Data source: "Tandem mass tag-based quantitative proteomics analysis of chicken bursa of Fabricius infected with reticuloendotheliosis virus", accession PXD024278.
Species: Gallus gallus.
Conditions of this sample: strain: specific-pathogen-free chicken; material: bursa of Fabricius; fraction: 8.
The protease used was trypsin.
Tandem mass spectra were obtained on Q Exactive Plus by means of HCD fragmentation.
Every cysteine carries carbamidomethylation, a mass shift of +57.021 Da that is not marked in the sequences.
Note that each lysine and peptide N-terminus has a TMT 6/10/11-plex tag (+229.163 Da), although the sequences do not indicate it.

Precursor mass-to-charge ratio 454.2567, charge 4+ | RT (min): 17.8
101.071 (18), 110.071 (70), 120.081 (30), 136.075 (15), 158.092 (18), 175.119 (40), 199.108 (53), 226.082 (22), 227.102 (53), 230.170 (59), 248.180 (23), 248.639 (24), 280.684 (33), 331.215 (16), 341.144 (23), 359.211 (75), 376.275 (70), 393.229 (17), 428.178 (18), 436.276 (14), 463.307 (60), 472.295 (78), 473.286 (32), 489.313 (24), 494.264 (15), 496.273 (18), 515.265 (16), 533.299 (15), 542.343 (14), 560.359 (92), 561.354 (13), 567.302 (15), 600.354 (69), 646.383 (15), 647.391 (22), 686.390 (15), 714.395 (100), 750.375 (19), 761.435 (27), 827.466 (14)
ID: EIQNLPENSPSK
How sure: 99%
Modified residues: only the fixed ones
Chemical formula: C73[13C]8H134N18[15N]2O26
Calculated monoisotopic mass: 1812.9987 Da
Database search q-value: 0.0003
Source protein: Endoplasmic reticulum oxidoreductase 1 beta (ERO1B, A0A8V0Y127)
Measured neutral mass: 1812.998 Da
Peaks accounted for:
| m/z | ion |
|---|---|
| 101.071 | imm Q |
| 199.108 | PE-CO internal |
| 227.102 | PE internal |
| 230.170 | cleaved tag |
| 280.684 | y3++ |
| 331.215 | a1 |
| 341.144 | PEN internal |
| 359.211 | b1 |
| 376.275 | y1 |
| 428.178 | PENS internal |
| 463.307 | y2 |
| 472.295 | b2 |
| 494.264 | y7++ |
| 542.343 | y3-H2O |
| 560.359 | y3 |
| 600.354 | b3 |
| 647.391 | y4 |
| 714.395 | b4 |
| 761.435 | y5 |